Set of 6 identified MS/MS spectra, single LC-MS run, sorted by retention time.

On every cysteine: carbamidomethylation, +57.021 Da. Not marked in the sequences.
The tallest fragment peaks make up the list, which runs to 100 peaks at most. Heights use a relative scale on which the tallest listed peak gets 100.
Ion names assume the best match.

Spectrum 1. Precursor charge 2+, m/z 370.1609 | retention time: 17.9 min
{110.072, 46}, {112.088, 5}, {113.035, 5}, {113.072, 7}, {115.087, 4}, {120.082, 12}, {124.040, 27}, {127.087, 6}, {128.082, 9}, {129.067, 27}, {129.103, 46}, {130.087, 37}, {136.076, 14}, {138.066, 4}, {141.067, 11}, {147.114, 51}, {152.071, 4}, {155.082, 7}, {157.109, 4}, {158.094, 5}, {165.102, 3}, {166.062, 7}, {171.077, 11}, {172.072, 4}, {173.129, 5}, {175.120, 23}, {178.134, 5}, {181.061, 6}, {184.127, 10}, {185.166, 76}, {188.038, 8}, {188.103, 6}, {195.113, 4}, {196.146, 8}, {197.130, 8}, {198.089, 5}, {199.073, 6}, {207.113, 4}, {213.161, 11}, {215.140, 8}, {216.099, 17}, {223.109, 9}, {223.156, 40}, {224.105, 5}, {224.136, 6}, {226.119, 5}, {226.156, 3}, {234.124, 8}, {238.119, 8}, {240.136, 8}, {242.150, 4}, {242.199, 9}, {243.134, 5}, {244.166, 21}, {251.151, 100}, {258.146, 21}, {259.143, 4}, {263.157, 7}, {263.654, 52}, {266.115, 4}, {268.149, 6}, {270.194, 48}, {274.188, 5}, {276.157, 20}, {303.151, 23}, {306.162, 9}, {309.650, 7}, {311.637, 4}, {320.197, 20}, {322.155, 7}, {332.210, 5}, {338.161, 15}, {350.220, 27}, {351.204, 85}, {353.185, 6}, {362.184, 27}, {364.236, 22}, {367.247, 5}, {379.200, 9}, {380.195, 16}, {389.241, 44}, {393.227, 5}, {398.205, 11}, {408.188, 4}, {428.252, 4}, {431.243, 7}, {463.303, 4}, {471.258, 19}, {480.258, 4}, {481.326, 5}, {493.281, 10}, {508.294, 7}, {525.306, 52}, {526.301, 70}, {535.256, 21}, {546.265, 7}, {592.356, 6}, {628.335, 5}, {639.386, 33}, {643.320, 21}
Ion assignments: y1 147.114, y2 244.166, y5 535.256, y1-H2O 129.103, y1-NH3 130.087, y2-H2O 226.156, y5-CH4SO 471.258, b2-CH4SO 141.067, b3-CH4SO 198.089, precursor-CH4SO++ 338.161
Peptide candidates:
#1 GM(+15.99)GSM(+15.99)PK (prob. 90%)
Modified residues: oxidation on M2 and oxidation on M5
Cleavages seen: 3 of 6
Residues the ladder does not order: G1-M2, G3-M5

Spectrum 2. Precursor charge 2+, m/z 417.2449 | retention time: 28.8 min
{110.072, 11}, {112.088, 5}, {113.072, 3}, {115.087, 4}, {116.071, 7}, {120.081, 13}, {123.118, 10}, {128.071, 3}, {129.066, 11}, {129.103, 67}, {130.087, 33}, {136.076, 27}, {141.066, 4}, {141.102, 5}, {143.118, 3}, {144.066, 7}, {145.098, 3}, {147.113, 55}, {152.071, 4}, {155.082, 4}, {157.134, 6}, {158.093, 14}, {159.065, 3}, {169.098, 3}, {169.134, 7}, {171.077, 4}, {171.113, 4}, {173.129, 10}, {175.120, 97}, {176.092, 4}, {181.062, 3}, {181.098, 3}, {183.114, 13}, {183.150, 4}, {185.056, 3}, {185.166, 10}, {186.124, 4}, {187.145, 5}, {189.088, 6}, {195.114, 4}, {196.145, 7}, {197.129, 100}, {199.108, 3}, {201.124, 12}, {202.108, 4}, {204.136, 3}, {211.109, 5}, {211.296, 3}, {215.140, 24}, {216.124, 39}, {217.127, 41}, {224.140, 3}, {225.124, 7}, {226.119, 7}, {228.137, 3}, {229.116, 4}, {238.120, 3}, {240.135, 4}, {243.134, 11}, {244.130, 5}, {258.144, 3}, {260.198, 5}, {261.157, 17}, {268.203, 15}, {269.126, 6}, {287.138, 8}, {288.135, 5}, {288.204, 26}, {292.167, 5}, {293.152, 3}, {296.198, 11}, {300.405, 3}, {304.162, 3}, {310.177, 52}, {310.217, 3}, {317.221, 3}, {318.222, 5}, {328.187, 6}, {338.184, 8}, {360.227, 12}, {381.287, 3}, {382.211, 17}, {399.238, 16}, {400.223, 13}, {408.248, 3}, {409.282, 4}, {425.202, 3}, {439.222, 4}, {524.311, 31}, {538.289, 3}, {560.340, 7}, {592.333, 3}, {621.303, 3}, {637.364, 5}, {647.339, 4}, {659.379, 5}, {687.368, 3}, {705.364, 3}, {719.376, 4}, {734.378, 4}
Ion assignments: y1 147.113, y2 310.177, y3 425.202, b3 310.217, b4 409.282, b5 524.311, b6 687.368, y1-H2O 129.103, y1-NH3 130.087, y2-H2O 292.167, y2-NH3 293.152, a2 183.150, a4 381.287, a6 659.379, immonium Y 136.076
Peptide candidates:
#1 LPVVDYK (prob. 85%)
Modified residues: none
Cleavages seen: 4 of 6
Residues the ladder does not order: L1-V3

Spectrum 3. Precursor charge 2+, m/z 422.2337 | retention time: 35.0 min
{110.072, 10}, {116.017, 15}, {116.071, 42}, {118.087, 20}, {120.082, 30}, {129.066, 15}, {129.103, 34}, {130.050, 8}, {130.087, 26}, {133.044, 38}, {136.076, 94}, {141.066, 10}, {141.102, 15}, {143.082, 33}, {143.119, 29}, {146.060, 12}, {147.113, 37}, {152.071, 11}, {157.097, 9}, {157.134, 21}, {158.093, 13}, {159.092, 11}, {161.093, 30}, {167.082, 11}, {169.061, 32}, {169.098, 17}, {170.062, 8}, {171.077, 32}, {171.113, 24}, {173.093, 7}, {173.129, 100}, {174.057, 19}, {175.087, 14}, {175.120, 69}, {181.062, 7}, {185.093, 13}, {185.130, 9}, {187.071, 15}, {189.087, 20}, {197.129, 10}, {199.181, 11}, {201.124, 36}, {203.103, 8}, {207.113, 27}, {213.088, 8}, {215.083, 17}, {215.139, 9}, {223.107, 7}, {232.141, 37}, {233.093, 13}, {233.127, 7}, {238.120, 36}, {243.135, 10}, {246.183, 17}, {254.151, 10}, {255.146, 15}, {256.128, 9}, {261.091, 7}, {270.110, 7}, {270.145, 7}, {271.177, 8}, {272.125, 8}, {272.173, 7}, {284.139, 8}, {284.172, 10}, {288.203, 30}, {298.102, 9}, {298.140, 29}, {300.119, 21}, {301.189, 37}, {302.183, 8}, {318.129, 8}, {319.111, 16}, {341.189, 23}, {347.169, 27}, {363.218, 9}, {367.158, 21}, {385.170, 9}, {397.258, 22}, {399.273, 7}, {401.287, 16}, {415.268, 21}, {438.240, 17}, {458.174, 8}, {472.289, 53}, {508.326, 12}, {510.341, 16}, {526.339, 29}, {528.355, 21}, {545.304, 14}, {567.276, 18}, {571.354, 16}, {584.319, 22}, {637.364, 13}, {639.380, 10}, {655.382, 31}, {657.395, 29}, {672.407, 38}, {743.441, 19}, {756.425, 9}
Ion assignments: y1 147.113, y3 301.189, y5 526.339, y6 655.382, y7 756.425, b2 189.087, b3 318.129, y1-H2O 129.103, y1-NH3 130.087, y6-H2O 637.364, b2-H2O 171.077, b3-H2O 300.119, a2 161.093
Peptide candidates:
#1 STEKPPGK (prob. 90%)
Modified residues: none
Cleavages seen: 5 of 7
Residues the ladder does not order: K4-P5, P6-G7

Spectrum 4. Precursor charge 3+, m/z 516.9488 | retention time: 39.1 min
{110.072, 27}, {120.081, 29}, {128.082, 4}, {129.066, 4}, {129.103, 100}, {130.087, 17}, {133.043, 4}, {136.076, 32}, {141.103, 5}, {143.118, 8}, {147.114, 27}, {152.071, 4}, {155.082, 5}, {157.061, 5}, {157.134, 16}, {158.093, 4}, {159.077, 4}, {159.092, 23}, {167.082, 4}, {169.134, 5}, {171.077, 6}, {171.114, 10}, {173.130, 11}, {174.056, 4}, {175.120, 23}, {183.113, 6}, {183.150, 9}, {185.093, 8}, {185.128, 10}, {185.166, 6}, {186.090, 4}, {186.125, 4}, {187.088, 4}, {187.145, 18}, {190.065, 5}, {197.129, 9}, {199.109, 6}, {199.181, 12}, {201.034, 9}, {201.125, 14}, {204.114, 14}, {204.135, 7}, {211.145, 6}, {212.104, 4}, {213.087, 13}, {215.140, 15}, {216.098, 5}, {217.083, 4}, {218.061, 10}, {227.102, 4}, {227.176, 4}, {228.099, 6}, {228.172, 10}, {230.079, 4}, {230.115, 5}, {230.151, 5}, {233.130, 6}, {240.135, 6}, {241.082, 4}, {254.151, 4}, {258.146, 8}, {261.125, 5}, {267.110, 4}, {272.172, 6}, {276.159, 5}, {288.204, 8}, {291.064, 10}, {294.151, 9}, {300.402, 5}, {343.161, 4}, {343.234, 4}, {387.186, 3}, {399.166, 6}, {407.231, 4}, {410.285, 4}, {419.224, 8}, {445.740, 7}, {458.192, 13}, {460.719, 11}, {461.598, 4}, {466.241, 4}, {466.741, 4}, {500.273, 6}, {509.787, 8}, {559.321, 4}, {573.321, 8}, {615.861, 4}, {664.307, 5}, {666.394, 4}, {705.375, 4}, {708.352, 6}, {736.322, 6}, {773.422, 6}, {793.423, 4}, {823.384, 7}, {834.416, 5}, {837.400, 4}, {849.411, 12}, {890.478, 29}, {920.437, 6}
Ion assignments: y1 147.114, y2 204.135, y4 419.224, y7 793.423, y8 890.478, y8++ 445.740, y9++ 509.787, y10++ 559.321, y11++ 615.861, y12++ 666.394, b2 218.061, y1-H2O 129.103, y1-NH3 130.087, y2-H2O 186.125, y5-NH3++ 258.146, a2 190.065, immonium F 120.081, immonium C(cam) 133.043
Peptide candidates:
#1 GCTIVKPFNLSQGK (prob. 99%)
Modified residues: only the fixed ones
Cleavages seen: 9 of 13
Residues the ladder does not order: G1-C2, F8-L10, S11-Q12

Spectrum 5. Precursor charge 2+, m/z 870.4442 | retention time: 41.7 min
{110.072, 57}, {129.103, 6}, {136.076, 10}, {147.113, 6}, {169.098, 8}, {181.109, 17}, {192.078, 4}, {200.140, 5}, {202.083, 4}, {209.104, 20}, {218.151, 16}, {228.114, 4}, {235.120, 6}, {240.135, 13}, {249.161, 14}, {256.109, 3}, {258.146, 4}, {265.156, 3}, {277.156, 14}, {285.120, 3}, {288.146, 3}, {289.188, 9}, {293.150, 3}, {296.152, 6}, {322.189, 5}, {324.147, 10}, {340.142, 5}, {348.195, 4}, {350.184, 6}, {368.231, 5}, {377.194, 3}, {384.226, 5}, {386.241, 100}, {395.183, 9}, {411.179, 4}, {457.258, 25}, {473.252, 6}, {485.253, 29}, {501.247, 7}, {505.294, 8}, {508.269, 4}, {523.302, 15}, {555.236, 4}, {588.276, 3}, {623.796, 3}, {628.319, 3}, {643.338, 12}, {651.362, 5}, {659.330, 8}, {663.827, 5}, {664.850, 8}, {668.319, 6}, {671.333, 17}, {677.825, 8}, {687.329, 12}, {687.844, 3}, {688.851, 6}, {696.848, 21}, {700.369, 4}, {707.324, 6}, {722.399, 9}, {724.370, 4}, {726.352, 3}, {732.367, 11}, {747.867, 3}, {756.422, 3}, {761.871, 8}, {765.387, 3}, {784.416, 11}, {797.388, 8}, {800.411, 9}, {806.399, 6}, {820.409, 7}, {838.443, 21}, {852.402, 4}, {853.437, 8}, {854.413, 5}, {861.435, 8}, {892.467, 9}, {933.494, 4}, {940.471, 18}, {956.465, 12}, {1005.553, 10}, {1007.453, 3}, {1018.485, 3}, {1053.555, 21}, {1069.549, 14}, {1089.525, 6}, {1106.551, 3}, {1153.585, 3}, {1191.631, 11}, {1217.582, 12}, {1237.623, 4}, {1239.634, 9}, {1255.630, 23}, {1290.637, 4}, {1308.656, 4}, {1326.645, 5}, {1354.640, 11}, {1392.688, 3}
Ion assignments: y1 147.113, y2 218.151, y3 289.188, y4 386.241, y5 523.302, y6 651.362, y7 722.399, y9 956.465, y10 1069.549, y11 1255.630, y11++ 628.319, y12 1392.688, y12++ 696.848, y13++ 732.367, b2 277.156, b3 348.195, b4 485.253, b5 671.333, b6 784.416, b8 1018.485, b9 1089.525, b10 1217.582, b11 1354.640, b11++ 677.825, b12++ 726.352, b13++ 761.871, b14++ 797.388, y1-H2O 129.103, y2-H2O 200.140, y4-H2O 368.231, y8-NH3 852.402, y9-CH4SO 892.467, y10-CH4SO 1005.553, y11-CH4SO 1191.631, y11-H2O 1237.623, y12-CH4SO++ 664.850, y12-H2O++ 687.844, y13-CH4SO++ 700.369, b7-H2O 853.437, b10-CH4SO 1153.585, b11-CH4SO 1290.637, a2 249.161, a4 457.258, a5 643.338, a6 756.422, a11 1326.645, precursor-CH4SO++ 838.443, precursor-H2O++ 861.435, internal PA 169.098, internal AH-CO 181.109, internal AH 209.104, internal HP 235.120, internal PAA 240.135, internal HW-CO 296.152, internal LAH 322.189, internal HW 324.147, internal HPAA 377.194, internal AHW 395.183, internal LAHW 508.269, immonium H 110.072, immonium Y 136.076
Peptide candidates:
#1 YLAHWLSM(+15.99)AQHPAAK (prob. 95%)
Modified residues: oxidation on M8
Cleavages seen: 12 of 14
Residues the ladder does not order: Y1-L2, S7-M8

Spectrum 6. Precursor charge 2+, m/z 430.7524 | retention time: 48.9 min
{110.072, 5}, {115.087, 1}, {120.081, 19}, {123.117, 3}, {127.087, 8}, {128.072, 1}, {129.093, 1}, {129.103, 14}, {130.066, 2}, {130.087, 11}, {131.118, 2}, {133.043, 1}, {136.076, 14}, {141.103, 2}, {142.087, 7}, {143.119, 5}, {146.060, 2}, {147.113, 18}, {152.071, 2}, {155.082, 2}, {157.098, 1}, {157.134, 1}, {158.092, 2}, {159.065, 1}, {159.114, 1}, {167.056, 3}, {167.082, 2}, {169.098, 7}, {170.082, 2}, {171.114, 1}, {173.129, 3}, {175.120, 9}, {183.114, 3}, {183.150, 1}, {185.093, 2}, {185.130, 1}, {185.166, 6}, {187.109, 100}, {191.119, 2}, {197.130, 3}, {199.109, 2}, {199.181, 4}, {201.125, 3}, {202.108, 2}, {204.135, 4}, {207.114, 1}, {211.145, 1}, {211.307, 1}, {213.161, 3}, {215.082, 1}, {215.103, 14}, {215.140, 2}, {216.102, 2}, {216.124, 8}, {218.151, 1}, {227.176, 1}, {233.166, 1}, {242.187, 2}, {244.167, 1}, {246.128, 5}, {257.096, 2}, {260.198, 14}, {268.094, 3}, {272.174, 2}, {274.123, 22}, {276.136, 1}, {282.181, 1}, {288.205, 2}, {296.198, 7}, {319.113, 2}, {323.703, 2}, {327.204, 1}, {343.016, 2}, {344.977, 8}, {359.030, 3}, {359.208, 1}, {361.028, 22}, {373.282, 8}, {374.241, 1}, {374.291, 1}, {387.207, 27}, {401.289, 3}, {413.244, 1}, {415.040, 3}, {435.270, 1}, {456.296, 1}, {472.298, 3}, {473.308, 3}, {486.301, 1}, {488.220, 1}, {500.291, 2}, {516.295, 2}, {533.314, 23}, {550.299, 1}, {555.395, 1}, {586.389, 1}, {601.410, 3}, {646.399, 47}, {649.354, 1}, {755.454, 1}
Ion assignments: y1 147.113, y2 260.198, y3 373.282, y4 533.314, y5 646.399, y5++ 323.703, b2 215.103, b4 488.220, y1-H2O 129.103, y1-NH3 130.087, y2-H2O 242.187, a2 187.109, internal VI-CO 185.166, internal LI-CO 199.181, internal VI 213.161, internal LI 227.176, internal IC-CO 246.128, internal IC 274.123, internal ICL 387.207, internal ICLI 500.291, immonium C(cam) 133.043
Peptide candidates:
#1 DVICLIK (prob. 98%)
Modified residues: only the fixed ones
Cleavages seen: 5 of 6
Residues the ladder does not order: D1-V2

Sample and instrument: The sample material stems from Homo sapiens. The peptides come from proteins digested with trypsin. Tandem mass spectra were obtained on Q Exactive by means of HCD fragmentation.